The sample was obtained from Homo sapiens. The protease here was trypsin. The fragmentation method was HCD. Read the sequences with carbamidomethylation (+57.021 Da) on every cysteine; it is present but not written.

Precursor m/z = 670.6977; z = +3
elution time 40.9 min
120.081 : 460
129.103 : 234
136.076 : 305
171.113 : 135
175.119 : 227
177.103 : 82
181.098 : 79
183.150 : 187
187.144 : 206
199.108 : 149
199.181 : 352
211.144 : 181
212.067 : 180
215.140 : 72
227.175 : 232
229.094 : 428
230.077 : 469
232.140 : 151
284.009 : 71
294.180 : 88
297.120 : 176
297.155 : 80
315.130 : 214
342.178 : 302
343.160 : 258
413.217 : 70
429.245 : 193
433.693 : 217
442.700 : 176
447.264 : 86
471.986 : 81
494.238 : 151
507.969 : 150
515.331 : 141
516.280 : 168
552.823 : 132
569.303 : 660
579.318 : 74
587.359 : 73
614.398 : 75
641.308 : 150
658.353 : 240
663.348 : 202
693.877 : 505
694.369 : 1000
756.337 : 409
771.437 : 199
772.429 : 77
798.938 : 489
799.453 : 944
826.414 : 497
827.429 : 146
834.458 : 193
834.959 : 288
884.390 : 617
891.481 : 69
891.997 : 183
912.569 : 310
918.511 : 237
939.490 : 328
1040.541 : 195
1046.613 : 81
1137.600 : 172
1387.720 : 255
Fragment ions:
693.88,y12 2+
798.94,y14 2+
120.08,imm F
229.09,b2
342.18,b3
834.96,y15 2+ 13C
658.35,y6
918.51,y8
175.12,y1
771.44,y7
834.46,y15 2+
212.07,b2-NH3
1046.61,y9
579.32,y10-NH3 2+
413.22,b4
Sequence: NNLAPLPDQKFLSGEPLR isolated at M+1
Confidence: 75%
Not ruled out: NNLAPLPDQ[Deamidated]KFLSGEPLR, probability 15%
Protein: Ankyrin repeat domain-containing protein 55 (ANKRD55, Q3KP44)
Position in protein: 565-582
Precursor neutral mass: 2009.071 Da (M+1 peak)